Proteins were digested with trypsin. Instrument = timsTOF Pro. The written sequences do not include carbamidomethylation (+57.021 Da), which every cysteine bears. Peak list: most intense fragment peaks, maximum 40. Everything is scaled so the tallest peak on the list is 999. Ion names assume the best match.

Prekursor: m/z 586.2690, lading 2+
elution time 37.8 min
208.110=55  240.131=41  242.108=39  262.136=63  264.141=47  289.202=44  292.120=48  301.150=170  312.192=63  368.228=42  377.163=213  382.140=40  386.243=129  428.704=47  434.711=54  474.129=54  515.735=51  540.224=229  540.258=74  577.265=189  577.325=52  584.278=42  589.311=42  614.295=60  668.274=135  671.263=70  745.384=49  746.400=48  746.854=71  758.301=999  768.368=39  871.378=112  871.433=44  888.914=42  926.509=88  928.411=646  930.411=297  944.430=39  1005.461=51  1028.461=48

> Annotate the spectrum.
y2 +DK at 262.136 | y3 +N[Deamidated] at 377.163 | y4 +Y at 540.224 | y5 +M at 671.263 | y6 +S at 758.301 | y7 +I at 871.378 | y8 +G at 928.411 | b4 at 301.150 | b7-18 at 614.295 | precursor-18^2 at 577.265 | internal SMY at 382.140

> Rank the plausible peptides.
SGVGISMYN[Deamidated]DK
Reliability: 99%

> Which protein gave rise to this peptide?
Type IX secretion system membrane protein, PorP/SprF family (SAMN05444388_108157, A0A1M5RI41), residues 108 to 118 (not unique: other genes encoding it, 1).

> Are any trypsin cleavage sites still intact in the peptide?
No site was missed.

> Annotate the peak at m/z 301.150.
The signal at m/z 301.150 corresponds to b4, namely the first 4 residues (SGVG), charge 1+.